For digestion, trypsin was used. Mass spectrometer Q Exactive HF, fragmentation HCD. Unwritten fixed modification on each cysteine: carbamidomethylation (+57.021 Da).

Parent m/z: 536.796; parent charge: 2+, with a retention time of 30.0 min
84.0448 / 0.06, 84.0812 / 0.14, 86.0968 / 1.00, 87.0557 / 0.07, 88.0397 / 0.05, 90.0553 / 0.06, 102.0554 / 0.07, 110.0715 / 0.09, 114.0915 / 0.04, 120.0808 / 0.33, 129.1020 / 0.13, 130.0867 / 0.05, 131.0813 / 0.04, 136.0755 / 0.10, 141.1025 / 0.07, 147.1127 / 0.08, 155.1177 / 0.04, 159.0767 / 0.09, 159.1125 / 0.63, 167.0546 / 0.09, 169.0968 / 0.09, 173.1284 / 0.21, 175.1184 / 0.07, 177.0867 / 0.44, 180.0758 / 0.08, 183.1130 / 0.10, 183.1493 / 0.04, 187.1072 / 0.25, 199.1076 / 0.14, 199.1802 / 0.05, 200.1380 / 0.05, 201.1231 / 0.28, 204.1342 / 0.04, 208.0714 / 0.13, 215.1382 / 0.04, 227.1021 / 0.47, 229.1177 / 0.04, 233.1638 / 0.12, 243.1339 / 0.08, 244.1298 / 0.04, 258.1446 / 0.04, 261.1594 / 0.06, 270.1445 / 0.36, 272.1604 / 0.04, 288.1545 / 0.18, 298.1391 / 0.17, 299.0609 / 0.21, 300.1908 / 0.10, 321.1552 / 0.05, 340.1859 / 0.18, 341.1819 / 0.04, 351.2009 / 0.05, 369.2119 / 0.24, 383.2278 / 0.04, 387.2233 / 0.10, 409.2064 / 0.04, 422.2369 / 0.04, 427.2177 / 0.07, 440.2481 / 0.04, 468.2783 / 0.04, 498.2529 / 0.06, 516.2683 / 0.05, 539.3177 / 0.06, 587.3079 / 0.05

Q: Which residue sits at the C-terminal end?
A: Alanine, i.e. A.

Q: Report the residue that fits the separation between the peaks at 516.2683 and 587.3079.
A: The match is alanine (A): gap 71.0396, residue mass 71.0371.

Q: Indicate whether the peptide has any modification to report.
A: No, nothing to report.

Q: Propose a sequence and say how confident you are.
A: SVTVVAPELSA (99%)

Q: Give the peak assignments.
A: Imm-E-H2O 84.0448 | Imm-L/I 86.0968 | y1 90.0553 | Imm-E 102.0554 | y2-H2O 159.0767 | a2 159.1125 | b2-H2O 169.0968 | int(VT-CO) 173.1284 | y2 177.0867 | int(VT-H2O) 183.1130 | b2 187.1072 | int(PE-CO) 199.1076 | int(VT) 201.1231 | int(EL-CO) 215.1382 | int(PE) 227.1021 | int(EL) 243.1339 | b3-H2O 270.1445 | y3-H2O 272.1604 | b3 288.1545 | int(APE) 298.1391 | int(VTV) 300.1908 | int(PEL) 340.1859 | b4-H2O 369.2119 | b4 387.2233 | int(PELS) 427.2177 | b5-H2O 468.2783 | y5-H2O 498.2529 | y5 516.2683 | b6-H2O 539.3177 | y6 587.3079

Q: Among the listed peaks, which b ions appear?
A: b2, b3 and b4.